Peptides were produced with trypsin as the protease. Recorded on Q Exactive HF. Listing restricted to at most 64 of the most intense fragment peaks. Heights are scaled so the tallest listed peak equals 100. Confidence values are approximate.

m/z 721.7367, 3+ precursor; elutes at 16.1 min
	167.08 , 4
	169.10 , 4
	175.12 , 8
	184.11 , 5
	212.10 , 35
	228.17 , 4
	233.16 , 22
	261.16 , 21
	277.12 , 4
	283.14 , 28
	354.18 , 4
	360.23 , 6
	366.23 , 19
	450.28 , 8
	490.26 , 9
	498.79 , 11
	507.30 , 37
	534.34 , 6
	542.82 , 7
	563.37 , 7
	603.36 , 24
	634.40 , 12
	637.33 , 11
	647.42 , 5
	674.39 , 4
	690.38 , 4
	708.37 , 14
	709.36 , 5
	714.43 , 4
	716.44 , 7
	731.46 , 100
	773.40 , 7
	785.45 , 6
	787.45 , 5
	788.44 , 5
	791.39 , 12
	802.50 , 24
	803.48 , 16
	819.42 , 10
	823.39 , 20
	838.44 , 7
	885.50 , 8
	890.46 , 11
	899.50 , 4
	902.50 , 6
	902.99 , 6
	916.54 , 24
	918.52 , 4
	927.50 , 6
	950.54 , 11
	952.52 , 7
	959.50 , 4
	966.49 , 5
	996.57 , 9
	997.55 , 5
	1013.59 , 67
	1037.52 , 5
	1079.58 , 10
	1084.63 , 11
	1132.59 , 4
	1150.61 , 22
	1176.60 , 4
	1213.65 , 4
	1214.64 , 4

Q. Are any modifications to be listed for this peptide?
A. No, none.

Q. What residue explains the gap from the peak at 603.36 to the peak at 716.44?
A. Observed difference: 113.08. Matching residue: leucine or isoleucine (L/I). Residue mass: 113.08.

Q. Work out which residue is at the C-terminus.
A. K, lysine.

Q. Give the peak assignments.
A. y3+ +FRK (450.28), y4+ +I (563.37), y5+ +A (634.40), y6+ +P (731.46), y6++ (366.23), y7+ +A (802.50), y8+ +N (916.54), y9+ +P (1013.59), y9++ (507.30), y10+ +A (1084.63), y10++ (542.82), y11+ +E (1213.65), y15++ (838.44), y16++ +K (902.50), b2+ +IF (261.16), b3+ +V (360.23), b5+ +KD (603.36), b6+ +I (716.44), b7+ +S (803.48), b8+ +F (950.54), b9+ +E (1079.58), b10+ +A (1150.61), y6-NH3+ (714.43), y8-NH3+ (899.50), y9-NH3+ (996.57), y9-NH3++ (498.79), b7-H2O+ (785.45), b10-H2O+ (1132.59), b13-NH3++ (708.37), a2+ (233.16), int(AP) (169.10), int(PN-CO) (184.11), int(PN) (212.10), int(VK) (228.17), int(FE) (277.12), int(APN) (283.14), int(APNA) (354.18), int(FVKD) (490.26)

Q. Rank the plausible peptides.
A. IFVKDISFEAPNAPAIFRK (confidence 99%)

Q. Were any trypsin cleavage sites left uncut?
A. The count is 2, after K4 and R18.